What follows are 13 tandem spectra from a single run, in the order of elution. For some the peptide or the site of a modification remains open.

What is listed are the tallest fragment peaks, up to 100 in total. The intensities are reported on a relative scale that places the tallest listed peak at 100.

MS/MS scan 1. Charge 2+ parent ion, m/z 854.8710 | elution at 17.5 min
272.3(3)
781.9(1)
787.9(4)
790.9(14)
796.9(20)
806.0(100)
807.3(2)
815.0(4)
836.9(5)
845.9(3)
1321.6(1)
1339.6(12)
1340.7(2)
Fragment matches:
272.3: y(2)
1339.6: b(12)-H3PO4
806.0: precursor-H3PO4++
845.9: precursor-H2O++
1340.7: b(12)-H3PO4 isotope
Call: (tmt)-GSPSSYNSSSSS(ph)PR
P(correct): 15%
Alternative assignments: (tmt)-GS(ph)PSSYNSSSSSPR 15%; (tmt)-GSPSS(ph)YNSSSSSPR 5%
The site of the modification is ambiguous.

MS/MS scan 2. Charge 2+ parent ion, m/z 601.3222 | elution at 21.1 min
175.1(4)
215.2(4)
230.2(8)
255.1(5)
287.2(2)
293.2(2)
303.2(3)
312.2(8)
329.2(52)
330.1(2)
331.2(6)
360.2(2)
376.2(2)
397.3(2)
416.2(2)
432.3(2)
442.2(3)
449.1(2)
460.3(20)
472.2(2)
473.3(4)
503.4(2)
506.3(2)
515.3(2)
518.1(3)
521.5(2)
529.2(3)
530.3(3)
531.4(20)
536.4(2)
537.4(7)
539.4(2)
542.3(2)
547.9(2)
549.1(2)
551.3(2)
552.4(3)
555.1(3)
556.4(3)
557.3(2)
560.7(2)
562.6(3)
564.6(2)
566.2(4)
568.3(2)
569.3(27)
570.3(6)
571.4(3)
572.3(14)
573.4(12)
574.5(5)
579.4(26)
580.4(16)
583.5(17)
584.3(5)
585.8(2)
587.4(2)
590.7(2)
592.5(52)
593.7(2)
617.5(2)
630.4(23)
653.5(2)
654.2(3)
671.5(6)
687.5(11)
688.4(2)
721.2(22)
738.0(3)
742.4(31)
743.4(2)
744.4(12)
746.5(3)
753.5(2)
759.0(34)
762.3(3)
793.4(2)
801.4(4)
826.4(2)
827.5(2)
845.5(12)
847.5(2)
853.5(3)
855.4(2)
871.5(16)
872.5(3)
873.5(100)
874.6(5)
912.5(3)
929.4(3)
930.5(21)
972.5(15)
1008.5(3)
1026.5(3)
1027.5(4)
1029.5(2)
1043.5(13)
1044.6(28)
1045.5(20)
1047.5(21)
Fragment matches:
175.1: y(1)
329.2: y(3)
572.3: y(6)
742.4: y(8)
871.5: y(9)
331.2: b(1)
460.3: b(2)
531.4: b(3)
630.4: b(4)
687.5: b(5)
744.4: b(6)
873.5: b(7)
930.5: b(8)
1027.5: b(9)
312.2: y(3)-NH3
853.5: y(9)-H2O
442.2: b(2)-H2O
912.5: b(8)-H2O
303.2: a(1)
432.3: a(2)
503.4: a(3)
845.5: a(7)
592.5: precursor-H2O++
688.4: b(5) isotope
743.4: y(8) isotope
872.5: y(9) isotope
874.6: b(7) isotope
Call: (tmt)-TEAVGGEGPR
P(correct): 99%
Alternative assignments: n/a
Elemental formula: C47[13C]4H85N14[15N]O18 | Organism: Homo sapiens

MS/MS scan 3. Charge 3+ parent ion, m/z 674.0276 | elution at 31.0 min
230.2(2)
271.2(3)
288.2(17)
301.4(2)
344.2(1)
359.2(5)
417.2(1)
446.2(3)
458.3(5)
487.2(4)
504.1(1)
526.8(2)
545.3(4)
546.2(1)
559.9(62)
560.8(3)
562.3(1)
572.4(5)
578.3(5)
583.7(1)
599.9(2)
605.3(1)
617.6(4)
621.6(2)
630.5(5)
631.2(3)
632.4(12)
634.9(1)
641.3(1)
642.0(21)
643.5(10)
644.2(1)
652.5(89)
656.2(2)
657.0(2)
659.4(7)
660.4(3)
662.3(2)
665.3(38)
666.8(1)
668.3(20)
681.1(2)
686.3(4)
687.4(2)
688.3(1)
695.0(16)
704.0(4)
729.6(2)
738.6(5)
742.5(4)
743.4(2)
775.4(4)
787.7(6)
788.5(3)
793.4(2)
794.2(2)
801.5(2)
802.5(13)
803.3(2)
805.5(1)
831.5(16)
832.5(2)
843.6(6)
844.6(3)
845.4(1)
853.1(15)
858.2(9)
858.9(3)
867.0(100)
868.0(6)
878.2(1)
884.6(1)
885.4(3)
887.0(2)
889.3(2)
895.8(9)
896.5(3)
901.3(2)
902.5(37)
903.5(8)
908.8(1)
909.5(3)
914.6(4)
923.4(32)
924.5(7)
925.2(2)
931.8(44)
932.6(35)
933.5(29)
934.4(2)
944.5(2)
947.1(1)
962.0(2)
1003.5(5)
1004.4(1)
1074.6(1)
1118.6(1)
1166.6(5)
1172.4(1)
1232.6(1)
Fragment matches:
288.2: y(2)
632.4: y(5)
559.9: y(7)++
617.6: y(8)++
831.5: y(12)++
359.2: b(1)
446.2: b(2)
659.4: b(4)
902.5: b(6)
630.5: b(7)++
695.0: b(8)++
802.5: b(10)++
867.0: b(11)++
923.4: b(12)++
271.2: y(2)-NH3
858.2: b(11)-H2O++
668.3: precursor-H2O+++
660.4: b(4) isotope
903.5: b(6) isotope
Call: (tmt)-ESVNQDK(tmt)ESQELR
P(correct): 99%
Alternative assignments: n/a
Elemental formula: C78[13C]8H144N22[15N]2O31 | Organism: Homo sapiens

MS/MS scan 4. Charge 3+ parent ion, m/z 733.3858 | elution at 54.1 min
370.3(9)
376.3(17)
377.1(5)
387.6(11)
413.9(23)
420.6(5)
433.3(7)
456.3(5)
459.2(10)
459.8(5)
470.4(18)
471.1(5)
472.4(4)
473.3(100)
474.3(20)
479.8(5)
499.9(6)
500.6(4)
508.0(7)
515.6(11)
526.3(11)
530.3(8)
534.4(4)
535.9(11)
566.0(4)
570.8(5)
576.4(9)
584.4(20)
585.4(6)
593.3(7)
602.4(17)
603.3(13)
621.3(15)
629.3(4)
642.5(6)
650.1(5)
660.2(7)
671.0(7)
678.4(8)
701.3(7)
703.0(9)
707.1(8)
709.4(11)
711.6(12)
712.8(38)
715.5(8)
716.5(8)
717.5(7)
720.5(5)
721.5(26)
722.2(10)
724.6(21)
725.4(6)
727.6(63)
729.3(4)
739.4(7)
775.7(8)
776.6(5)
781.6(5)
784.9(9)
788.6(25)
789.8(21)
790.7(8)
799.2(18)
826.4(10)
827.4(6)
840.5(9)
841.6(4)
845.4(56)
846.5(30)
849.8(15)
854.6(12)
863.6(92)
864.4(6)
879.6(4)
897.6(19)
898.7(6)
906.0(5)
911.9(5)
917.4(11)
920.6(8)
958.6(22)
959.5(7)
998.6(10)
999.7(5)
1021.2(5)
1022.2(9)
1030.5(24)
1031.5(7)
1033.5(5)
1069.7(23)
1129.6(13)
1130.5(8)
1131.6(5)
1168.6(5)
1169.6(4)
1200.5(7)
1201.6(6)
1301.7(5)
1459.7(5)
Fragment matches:
376.3: y(1)
473.3: y(2)
602.4: y(3)
739.4: y(4)
840.5: y(5)
897.6: y(6)
998.6: y(7)
1069.7: y(8)
1168.6: y(9)
629.3: b(4)
917.4: b(6)
1030.5: b(7)
1129.6: b(8)
1200.5: b(9)
1301.7: b(10)
1459.7: b(12)
799.2: b(13)++
863.6: b(14)++
456.3: y(2)-NH3
584.4: y(3)-H2O
526.3: y(8)-H2O++
854.6: b(14)-H2O++
729.3: a(5)
727.6: precursor-H2O+++
377.1: y(1) isotope
474.3: y(2) isotope
841.6: y(5) isotope
898.7: y(6) isotope
999.7: y(7) isotope
1031.5: b(7) isotope
1130.5: b(8) isotope
1169.6: y(9) isotope
1201.6: b(9) isotope
Call: (tmt)-GPMNQC(cam)LVATGTHEPK(tmt)
P(correct): 99%
Alternative assignments: n/a
Elemental formula: C88[13C]8H158N24[15N]2O28S2 | Organism: Homo sapiens

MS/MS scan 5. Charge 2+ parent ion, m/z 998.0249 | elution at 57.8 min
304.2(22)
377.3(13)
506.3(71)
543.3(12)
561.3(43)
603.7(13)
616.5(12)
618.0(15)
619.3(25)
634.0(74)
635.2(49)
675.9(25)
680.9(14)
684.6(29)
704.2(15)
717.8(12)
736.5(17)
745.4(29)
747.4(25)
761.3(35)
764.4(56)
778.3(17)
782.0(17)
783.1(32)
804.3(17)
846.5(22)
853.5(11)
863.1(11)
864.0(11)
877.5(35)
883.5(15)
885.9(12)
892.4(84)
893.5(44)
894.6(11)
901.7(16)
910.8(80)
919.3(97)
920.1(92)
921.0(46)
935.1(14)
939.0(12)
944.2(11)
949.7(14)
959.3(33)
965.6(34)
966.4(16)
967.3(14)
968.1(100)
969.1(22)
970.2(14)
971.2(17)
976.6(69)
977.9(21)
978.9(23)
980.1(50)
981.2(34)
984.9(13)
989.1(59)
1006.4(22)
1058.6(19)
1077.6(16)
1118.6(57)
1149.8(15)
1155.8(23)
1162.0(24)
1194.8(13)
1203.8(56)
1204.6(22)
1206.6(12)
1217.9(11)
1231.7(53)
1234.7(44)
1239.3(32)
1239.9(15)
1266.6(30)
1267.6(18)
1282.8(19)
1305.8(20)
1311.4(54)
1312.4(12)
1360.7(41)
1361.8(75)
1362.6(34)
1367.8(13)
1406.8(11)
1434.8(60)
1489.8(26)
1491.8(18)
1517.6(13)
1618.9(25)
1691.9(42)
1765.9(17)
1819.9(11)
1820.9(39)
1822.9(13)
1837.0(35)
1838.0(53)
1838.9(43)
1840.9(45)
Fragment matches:
304.2: y(2)
561.3: y(4)
761.3: y(6)
1118.6: y(7)
1231.7: y(8)
616.5: y(8)++
1360.7: y(9)
680.9: y(9)++
1489.8: y(10)
745.4: y(10)++
1618.9: y(11)
377.3: b(1)
506.3: b(2)
635.2: b(3)
764.4: b(4)
877.5: b(5)
1234.7: b(6)
618.0: b(6)++
1305.8: b(7)
1434.8: b(8)
782.0: b(9)++
1691.9: b(10)
846.5: b(10)++
1820.9: b(11)
543.3: y(4)-H2O
1406.8: a(8)
736.5: a(4) or y(10)-H2O++
989.1: precursor-H2O++
Call: (tmt)-FEEEIK(tmt)AEQEER
P(correct): 99%
Alternative assignments: n/a
Elemental formula: C81[13C]8H141N19[15N]2O30 | Organism: Homo sapiens

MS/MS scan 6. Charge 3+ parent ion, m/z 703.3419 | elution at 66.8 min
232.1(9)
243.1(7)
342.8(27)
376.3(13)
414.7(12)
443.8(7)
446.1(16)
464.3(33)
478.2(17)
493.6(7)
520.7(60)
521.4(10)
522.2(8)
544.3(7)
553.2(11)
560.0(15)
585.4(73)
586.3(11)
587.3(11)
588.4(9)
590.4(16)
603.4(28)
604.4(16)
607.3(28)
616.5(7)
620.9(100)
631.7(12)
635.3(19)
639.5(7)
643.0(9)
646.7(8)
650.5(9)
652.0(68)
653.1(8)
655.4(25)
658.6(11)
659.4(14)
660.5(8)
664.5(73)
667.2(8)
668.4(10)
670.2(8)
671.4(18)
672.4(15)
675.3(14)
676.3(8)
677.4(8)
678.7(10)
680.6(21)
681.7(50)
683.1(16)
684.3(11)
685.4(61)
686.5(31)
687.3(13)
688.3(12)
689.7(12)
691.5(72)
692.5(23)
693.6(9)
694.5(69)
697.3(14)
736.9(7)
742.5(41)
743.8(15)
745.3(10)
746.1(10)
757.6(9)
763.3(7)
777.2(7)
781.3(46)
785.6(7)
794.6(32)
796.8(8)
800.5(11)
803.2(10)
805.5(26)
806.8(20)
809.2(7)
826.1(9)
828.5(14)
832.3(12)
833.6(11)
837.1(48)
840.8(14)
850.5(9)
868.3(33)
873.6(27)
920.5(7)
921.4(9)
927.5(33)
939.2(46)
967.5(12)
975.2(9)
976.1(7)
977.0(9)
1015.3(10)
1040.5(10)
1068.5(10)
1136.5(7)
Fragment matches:
232.1: y(2)
478.2: y(4)
607.3: y(5)
694.5: y(6)
781.3: y(7)
868.3: y(8)
1068.5: y(10)
828.5: b(6)
927.5: b(7)
1040.5: b(8)
585.4: b(9)++
620.9: b(10)++
664.5: b(11)++
873.6: b(15)++
939.2: b(16)++
967.5: b(17)++
763.3: y(7)-H2O
667.2: y(13)-H2O++
742.5: b(13)-H2O++
800.5: a(6)
Call: (tmt)-NGQEVAVLEASSSEDMGR
P(correct): 99%
Alternative assignments: n/a
Elemental formula: C82[13C]4H143N24[15N]O34S | Organism: Homo sapiens

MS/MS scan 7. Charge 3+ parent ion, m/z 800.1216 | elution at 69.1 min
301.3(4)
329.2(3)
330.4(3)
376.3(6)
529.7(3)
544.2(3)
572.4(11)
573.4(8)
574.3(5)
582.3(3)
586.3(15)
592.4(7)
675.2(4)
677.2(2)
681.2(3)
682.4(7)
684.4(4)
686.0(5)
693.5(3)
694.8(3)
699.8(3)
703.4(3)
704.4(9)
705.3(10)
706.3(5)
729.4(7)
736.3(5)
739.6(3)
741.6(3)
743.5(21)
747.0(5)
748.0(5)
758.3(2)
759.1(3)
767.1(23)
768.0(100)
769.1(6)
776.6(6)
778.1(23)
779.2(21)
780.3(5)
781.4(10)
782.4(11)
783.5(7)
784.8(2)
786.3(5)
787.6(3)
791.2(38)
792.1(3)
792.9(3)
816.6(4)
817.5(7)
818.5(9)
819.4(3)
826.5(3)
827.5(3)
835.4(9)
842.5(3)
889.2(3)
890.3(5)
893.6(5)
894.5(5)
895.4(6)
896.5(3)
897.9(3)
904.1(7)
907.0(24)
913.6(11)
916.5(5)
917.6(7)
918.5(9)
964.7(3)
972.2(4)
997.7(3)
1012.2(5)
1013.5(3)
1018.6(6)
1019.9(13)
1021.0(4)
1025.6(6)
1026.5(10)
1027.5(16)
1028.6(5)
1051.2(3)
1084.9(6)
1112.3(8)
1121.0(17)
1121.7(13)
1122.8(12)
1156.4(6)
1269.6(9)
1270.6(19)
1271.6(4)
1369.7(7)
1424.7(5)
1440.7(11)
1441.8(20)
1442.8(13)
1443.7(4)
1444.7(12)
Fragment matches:
376.3: y(1)
592.4: y(3)
729.4: y(4)
842.5: y(5)
913.6: y(6)
693.5: y(8)++
907.0: y(12)++
964.7: y(13)++
586.3: b(3)
827.5: b(5)
1013.5: b(7)
743.5: b(9)++
835.4: b(11)++
904.1: b(12)++
1012.2: b(14)++
Call: (tmt)-LQDLQGEK(tmt)DALHSEK(tmt)
P(correct): 99%
Alternative assignments: n/a
Elemental formula: C96[13C]12H179N24[15N]3O33 | Organism: Homo sapiens

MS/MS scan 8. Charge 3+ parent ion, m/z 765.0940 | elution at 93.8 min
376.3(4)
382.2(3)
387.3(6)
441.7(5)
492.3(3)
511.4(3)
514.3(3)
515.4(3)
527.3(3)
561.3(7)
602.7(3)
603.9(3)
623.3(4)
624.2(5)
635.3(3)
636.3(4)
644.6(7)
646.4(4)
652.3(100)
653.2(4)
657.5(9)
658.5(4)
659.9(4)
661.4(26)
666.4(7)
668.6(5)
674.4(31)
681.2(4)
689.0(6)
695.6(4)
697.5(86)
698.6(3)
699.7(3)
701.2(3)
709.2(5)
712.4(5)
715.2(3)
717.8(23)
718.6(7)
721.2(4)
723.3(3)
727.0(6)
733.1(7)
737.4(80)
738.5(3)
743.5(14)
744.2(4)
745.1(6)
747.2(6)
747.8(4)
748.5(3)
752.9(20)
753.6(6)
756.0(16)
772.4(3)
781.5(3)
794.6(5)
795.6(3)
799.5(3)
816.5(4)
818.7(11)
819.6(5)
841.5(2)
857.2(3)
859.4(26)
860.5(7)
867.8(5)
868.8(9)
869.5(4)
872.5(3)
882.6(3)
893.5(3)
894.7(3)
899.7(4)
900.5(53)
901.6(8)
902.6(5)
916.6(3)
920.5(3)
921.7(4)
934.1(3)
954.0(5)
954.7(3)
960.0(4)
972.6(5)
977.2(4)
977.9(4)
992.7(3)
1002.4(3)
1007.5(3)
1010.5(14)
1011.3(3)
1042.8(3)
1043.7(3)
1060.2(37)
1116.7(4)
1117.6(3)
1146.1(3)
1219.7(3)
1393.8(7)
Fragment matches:
387.3: y(3)
515.4: y(4)
772.4: y(6)
859.4: y(7)
972.6: y(8)
1393.8: y(12)
697.5: y(12)++
514.3: b(4)
712.4: b(6)
799.5: b(7)
900.5: b(8)
661.4: b(12)++
717.8: b(13)++
1010.5: b(18)++
1060.2: b(19)++
652.3: b(12)-H2O++
752.9: b(14)-H2O++ or b(14)-NH3++
860.5: y(7) isotope
901.6: b(8) isotope
Call: (tmt)-GLGGPTSTPPNLISQEQLVR
P(correct): 99%
Alternative assignments: n/a
Elemental formula: C97[13C]4H170N27[15N]O32 | Organism: Homo sapiens

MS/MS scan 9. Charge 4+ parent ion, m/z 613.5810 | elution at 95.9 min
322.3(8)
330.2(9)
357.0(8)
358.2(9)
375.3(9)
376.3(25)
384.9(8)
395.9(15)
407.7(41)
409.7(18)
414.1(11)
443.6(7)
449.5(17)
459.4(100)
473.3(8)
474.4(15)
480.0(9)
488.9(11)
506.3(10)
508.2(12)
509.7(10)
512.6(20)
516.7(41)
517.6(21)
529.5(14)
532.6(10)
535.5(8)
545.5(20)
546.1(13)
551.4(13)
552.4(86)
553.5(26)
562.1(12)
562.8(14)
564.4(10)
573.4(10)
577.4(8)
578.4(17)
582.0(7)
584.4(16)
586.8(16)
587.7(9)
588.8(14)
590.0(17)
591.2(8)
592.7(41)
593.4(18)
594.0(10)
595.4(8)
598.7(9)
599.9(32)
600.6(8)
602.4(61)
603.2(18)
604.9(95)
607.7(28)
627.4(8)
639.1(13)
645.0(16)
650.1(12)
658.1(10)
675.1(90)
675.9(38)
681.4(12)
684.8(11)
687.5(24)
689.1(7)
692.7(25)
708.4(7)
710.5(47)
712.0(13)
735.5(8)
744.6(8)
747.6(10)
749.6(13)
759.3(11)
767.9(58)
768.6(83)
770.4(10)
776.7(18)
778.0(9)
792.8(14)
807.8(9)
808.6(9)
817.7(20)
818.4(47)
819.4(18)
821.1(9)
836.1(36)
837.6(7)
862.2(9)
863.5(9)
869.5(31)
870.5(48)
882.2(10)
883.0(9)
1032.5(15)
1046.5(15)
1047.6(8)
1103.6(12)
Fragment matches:
474.4: y(3)
407.7: y(10)+++
675.1: y(11)++
710.5: y(12)++
767.9: y(13)++
817.7: y(14)++
882.2: y(15)++
708.4: y(18)+++
529.5: b(3)
818.4: b(5)
1032.5: b(7)
1103.6: b(8)
819.4: b(5) isotope
Call: (tmt)-VVTC(cam)EVDAQPPELGRPLWR
P(correct): 99%
Alternative assignments: n/a
Elemental formula: C106[13C]4H176N29[15N]O31S | Organism: Homo sapiens

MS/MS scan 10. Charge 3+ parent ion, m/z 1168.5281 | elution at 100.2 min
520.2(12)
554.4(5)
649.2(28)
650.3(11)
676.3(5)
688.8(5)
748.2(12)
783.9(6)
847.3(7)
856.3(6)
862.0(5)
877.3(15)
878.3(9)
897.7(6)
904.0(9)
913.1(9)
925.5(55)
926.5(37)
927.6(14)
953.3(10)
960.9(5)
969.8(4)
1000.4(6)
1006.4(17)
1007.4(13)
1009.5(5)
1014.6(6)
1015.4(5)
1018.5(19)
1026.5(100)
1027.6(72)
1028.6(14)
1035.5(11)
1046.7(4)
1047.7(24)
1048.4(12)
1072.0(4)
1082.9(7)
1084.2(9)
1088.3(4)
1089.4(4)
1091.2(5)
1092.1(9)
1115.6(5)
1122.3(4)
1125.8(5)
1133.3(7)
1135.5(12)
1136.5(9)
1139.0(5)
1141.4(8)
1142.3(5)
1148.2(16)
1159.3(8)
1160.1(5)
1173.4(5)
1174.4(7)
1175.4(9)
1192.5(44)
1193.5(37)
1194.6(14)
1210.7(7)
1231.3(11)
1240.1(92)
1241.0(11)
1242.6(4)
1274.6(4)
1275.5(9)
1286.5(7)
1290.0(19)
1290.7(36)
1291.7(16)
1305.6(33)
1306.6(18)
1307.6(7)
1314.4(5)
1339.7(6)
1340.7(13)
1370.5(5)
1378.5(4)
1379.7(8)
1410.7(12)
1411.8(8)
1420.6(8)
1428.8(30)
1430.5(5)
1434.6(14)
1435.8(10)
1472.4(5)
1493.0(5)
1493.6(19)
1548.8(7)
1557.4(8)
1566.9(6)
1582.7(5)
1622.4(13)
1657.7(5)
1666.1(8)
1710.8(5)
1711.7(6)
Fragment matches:
520.2: y(4)
649.2: y(5)
748.2: y(6)
877.3: y(7)
1006.4: y(8)
1135.5: y(9)
1192.5: y(10)
1305.6: y(11)
1434.6: y(12)
1047.7: y(18)++
1082.9: y(19)++
1290.0: y(23)++
925.5: b(7)
1026.5: b(8)
1210.7: b(10)
1339.7: b(11)
1410.7: b(12)
1710.8: b(15)
1035.5: b(18)++
1557.4: b(27)++
960.9: b(17)-H2O++
650.3: y(5) isotope
878.3: y(7) isotope
926.5: b(7) isotope
1007.4: y(8) isotope
1027.6: b(8) isotope
1136.5: y(9) isotope
1193.5: y(10) isotope
1306.6: y(11) isotope
1411.8: b(12) isotope
1435.8: y(12) isotope
1711.7: b(15) isotope
Call: (tmt)-SISGSTYTPSEAGNELDMELGEEEVEEESR
P(correct): 99%
Alternative assignments: n/a
Elemental formula: C141[13C]4H228N35[15N]O62S | Organism: Homo sapiens

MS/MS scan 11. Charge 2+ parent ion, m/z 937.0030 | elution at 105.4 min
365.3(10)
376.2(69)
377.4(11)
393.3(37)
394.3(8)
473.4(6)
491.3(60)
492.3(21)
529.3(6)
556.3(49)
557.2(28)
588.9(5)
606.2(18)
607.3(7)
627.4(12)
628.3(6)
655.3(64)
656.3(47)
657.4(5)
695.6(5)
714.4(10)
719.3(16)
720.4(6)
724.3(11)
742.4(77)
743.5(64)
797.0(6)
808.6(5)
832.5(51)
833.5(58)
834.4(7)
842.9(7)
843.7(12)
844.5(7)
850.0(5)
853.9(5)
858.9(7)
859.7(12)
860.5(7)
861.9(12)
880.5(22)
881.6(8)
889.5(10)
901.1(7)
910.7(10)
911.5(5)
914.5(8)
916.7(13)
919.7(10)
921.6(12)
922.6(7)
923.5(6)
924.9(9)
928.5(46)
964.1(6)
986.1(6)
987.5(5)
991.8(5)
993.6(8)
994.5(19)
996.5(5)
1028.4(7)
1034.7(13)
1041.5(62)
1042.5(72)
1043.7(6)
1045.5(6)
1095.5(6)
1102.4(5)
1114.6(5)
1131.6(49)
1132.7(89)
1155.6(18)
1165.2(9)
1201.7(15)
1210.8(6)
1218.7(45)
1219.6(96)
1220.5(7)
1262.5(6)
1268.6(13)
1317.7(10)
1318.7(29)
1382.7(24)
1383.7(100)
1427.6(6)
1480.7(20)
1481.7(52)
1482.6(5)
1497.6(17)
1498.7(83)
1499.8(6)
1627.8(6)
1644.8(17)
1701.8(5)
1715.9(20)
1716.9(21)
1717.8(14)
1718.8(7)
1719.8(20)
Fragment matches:
376.2: y(1)
491.3: y(2)
606.2: y(3)
719.3: y(4)
832.5: y(5)
1034.7: y(7)
1131.6: y(8)
1218.7: y(9)
1317.7: y(10)
1480.7: y(11)
393.3: b(1)
556.3: b(2)
655.3: b(3)
742.4: b(4)
1041.5: b(7)
1382.7: b(10)
1497.6: b(11)
473.4: y(2)-H2O
1114.6: y(8)-NH3
724.3: b(4)-H2O
365.3: a(1)
627.4: a(3)
714.4: a(4)
377.4: y(1) isotope
394.3: b(1) isotope
492.3: y(2) isotope
607.3: y(3) isotope
720.4: y(4) isotope
Call: (tmt)-YYVSPSDLLDDK(tmt)
P(correct): 99%
Alternative assignments: n/a
Elemental formula: C80[13C]8H135N15[15N]2O27 | Organism: Homo sapiens

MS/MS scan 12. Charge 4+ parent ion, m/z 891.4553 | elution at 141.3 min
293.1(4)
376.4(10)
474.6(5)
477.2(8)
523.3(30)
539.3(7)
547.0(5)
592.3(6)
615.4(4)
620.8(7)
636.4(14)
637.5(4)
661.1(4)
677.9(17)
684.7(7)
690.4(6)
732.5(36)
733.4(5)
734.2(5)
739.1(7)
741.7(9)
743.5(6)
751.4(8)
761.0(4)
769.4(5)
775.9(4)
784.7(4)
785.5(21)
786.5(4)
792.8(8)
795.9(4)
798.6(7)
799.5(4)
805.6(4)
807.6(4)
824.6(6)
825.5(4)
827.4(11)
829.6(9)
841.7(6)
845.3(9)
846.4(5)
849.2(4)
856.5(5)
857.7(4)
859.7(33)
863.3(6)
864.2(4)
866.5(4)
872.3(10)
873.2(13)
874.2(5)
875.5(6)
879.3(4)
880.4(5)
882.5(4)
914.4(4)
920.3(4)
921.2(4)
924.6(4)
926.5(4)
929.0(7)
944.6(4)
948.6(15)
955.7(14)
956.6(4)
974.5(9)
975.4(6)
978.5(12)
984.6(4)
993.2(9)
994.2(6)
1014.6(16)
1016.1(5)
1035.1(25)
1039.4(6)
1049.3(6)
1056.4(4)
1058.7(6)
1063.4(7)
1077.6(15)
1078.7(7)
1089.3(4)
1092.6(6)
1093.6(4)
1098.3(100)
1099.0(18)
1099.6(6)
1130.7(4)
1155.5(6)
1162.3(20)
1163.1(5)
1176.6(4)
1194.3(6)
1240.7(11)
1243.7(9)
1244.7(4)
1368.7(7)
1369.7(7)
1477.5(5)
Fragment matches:
929.0: y(16)++
993.2: y(17)++
1098.3: y(19)++
732.5: y(19)+++
1162.3: y(20)++
829.6: y(21)+++
785.5: b(5)
948.6: b(6)
1077.6: b(7)
1240.7: b(8)
1368.7: b(9)
1243.7: y(21)++ or b(19)-H2O++
786.5: b(5) isotope
1078.7: b(7) isotope
1369.7: b(9) isotope
Call: (tmt)-LEEALYEYQPLQIETYGPHVPELEM(ox)LGR
P(correct): 90%
Alternative assignments: n/a
Elemental formula: C159[13C]4H249N36[15N]O50S | Organism: Homo sapiens

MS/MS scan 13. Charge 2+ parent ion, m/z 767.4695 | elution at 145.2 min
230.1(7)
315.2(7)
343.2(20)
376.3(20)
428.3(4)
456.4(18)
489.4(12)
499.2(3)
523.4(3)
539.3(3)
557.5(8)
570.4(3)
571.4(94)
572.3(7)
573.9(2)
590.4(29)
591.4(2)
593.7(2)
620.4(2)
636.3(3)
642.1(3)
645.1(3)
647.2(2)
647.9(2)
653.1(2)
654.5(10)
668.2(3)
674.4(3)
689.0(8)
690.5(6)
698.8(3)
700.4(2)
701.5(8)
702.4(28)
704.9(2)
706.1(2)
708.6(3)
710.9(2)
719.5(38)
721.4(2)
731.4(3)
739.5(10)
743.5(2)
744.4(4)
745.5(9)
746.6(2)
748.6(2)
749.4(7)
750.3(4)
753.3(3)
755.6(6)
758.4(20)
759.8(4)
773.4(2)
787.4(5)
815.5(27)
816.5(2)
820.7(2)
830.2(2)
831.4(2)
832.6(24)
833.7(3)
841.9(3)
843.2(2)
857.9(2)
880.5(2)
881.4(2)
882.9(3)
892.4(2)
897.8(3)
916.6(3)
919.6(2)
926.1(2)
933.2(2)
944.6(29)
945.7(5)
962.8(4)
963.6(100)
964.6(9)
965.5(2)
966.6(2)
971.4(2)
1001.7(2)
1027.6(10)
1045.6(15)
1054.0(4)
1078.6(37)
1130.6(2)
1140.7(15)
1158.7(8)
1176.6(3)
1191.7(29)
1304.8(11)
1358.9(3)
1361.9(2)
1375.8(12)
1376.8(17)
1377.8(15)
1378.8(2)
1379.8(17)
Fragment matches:
376.3: y(1)
489.4: y(2)
590.4: y(3)
719.5: y(4)
832.6: y(5)
963.6: y(6)
1078.6: y(7)
1191.7: y(8)
343.2: b(1)
456.4: b(2)
571.4: b(3)
702.4: b(4)
815.5: b(5)
944.6: b(6)
1045.6: b(7)
1158.7: b(8)
701.5: y(4)-H2O
1027.6: b(7)-H2O
1140.7: b(8)-H2O
315.2: a(1)
428.3: a(2)
674.4: a(4)
758.4: precursor-H2O++
591.4: y(3) isotope
816.5: b(5) isotope
833.7: y(5) isotope
964.6: y(6) isotope
Call: (tmt)-LLDMIETLK(tmt)
P(correct): 99%
Alternative assignments: n/a
Elemental formula: C64[13C]8H126N12[15N]2O19S | Organism: Homo sapiens

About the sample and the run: The material is from Homo sapiens. Recorded for this sample: fraction: 5. Digest: trypsin. Note that the data were acquired on Orbitrap Fusion Lumos with CID fragmentation. MS2 resolution: low (0.5 m/z tolerance).